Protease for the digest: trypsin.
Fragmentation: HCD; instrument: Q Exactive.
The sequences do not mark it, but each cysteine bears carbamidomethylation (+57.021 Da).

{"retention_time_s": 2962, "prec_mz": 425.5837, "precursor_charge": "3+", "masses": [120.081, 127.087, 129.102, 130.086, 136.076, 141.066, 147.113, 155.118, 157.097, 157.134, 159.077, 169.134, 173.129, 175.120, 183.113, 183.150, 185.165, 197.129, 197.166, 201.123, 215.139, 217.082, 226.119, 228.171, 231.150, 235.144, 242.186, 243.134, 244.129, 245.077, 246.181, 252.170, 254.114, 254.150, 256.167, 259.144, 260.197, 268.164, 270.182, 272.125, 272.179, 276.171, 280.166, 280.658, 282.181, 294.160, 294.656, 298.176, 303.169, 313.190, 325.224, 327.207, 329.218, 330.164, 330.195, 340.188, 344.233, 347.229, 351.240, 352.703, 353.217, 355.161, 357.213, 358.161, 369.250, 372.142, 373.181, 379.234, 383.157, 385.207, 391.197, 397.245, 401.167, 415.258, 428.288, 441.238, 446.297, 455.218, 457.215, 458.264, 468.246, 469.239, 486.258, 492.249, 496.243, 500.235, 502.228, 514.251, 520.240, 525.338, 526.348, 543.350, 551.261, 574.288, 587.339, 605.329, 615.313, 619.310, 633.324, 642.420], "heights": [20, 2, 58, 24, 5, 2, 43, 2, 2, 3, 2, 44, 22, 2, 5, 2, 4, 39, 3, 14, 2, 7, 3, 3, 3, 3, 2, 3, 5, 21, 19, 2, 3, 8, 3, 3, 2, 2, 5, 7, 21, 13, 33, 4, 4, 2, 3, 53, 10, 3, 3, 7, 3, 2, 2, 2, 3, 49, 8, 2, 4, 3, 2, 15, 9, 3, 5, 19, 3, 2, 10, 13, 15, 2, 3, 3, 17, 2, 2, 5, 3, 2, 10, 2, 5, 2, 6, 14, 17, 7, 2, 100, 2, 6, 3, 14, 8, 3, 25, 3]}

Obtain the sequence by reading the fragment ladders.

The neutral mass is 1273.729 Da for the 3+ precursor at m/z 425.5837.

y series, C-terminal residue first, counted from water plus a proton (19.018):
y1 147.113: +128.095 = K
y2 246.181: +99.068 = V
y3 347.229: +101.048 = T
y4 446.297: +99.068 = V
y5 543.350: +97.053 = P
y6 642.420: +99.070 = V
Final y -> MH+: 632.32 = residues left unassigned

Stepping through the b ions from the N-terminus, beginning from a proton (1.007):
b2 276.171: +275.164 = possibly F + K
b3 391.197: +115.026 = D
b4 520.240: +129.043 = E
b5 633.324: +113.084 = L/I

Combined: <275.164>DELVPVTVK. These steps give only the mass of each gap. Each L may be isoleucine.

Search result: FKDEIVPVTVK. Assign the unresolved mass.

FK accounts for the 275.164 gap (calc. 275.163).
Total: 1273.728 Da calculated, 1273.729 Da from the precursor.

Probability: 0.99
Peak identities: imm(F) 120.081; y1-H2O 129.102; y1-NH3 130.086; y1 147.113; internal VP-CO 169.134; internal VT-CO 173.129; internal VT-H2O 183.113; internal VP 197.129; internal VT 201.123; y4-NH3++ 215.139; internal DE-CO 217.082; y2-H2O 228.171; internal EI 243.134; internal KD 244.129; internal DE 245.077; y2 246.181; b2-NH3 259.144; y5++ 272.179; b2 276.171; internal PVT-H2O 280.166; internal PVT 298.176; y3-H2O 329.218; y3 347.229; internal DEI 358.161; y7-H2O++ 369.250; b3 391.197; internal VPVT 397.245; y4-H2O 428.288; y4 446.297; internal KDEI 486.258; a4 492.249; b4-H2O 502.228; b4 520.240; y5-H2O 525.338; y5 543.350; a5 605.329; b5-H2O 615.313; b5 633.324; y6 642.420